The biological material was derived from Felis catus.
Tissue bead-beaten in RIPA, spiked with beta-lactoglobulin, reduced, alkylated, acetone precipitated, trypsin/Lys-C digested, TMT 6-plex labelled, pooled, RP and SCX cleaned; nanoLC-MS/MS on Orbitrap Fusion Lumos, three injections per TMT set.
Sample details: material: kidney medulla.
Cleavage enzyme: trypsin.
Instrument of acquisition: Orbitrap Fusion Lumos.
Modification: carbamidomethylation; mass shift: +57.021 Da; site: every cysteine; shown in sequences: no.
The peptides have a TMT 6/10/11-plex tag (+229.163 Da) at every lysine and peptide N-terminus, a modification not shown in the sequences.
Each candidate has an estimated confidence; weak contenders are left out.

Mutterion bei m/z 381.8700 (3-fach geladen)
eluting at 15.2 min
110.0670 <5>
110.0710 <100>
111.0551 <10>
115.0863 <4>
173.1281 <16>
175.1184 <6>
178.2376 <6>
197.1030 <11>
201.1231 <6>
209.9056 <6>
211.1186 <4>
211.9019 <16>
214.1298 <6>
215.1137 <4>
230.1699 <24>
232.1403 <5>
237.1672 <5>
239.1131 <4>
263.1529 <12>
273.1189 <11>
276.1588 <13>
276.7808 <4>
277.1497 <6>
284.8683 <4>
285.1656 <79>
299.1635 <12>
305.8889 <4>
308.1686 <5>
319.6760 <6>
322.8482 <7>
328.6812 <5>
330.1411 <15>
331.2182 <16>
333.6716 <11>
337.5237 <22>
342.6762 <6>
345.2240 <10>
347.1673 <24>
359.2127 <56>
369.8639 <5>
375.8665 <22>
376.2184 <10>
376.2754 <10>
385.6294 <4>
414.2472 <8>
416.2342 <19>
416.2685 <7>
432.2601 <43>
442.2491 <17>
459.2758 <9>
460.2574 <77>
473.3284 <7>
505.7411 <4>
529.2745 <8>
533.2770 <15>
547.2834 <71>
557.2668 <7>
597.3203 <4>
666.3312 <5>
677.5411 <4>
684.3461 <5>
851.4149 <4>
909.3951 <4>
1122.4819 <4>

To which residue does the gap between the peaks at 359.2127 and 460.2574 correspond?
The gap amounts to 101.0447; the matching residue is threonine (T) at residue mass 101.0477.

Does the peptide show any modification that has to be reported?
No, none to report.

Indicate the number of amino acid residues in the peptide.
Length: 8 residues.

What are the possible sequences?
1) ETHSIGRD (prob. 95%)

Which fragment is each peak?
ion	m/z
immonium H	110.0710
b2	460.2574
y5	547.2834
b1	359.2127
y3	347.1673
tag ion	230.1699
precursor-18^3	375.8665
b2-18	442.2491
a1	331.2182
int. SI-28	173.1281
y3-17	330.1411
b3^2	299.1635
y2-17	273.1189
b4-18^2	333.6716
y5-18	529.2745
int. SIGR	414.2472
b4^2	342.6762
int. GR	214.1298
int. SI	201.1231
b4	684.3461
b3	597.3203
int. TH	239.1131
int. TH-28	211.1186

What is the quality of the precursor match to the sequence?
That is an error of -0.1 ppm, since the calculated m/z is 381.8700.

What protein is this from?
Chromosome 11 open reading frame 54 (CD1H11orf54, A0ABI7XIT2), residues 291 to 298.

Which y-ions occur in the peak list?
y3 and y5.

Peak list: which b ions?
b1, b2, b3 and b4.